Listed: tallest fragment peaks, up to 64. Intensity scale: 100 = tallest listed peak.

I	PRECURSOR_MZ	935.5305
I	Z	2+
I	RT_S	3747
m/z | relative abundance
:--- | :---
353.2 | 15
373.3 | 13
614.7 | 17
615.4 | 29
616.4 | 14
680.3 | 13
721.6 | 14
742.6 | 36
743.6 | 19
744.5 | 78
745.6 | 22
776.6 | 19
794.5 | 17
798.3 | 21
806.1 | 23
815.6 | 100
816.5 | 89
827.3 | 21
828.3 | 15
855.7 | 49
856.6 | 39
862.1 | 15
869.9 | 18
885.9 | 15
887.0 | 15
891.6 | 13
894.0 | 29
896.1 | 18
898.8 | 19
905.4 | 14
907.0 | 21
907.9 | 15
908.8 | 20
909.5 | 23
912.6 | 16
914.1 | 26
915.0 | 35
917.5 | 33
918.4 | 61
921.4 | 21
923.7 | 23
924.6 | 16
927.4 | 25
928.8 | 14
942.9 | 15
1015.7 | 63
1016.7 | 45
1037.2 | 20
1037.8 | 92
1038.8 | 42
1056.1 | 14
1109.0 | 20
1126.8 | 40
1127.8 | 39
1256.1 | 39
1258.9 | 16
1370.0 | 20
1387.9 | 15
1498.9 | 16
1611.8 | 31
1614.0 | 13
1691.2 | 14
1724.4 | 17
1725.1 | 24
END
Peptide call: (cam)-LSLLEELSLAENQLLK
Reliability: 75%
Measured neutral mass: 1869.046 Da
Interpreted peaks:
y3: 373.3
y5: 615.4
y5 iso1: 616.4
b6: 742.6
b6 iso1: 743.6
y6: 744.5
y6 iso1: 745.6
y7: 815.6
b7: 855.7
y8: 928.8
y9: 1015.7
y9 iso1: 1016.7
b9-H2O: 1037.8
b9-H2O iso1: 1038.8
b10: 1126.8
b12: 1370.0

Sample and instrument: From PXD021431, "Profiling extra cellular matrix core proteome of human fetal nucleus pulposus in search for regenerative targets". The sample under study is from Homo sapiens. Sample details: material: nucleus pulposus tissue; extract: total protein (RIPA and 2% SDS), SDS-PAGE pre-fractionated. Peptides were produced with trypsin as the protease. Instrument: LTQ Orbitrap Velos; fragmentation: CID. Fragment m/z values are accurate only to about 0.5.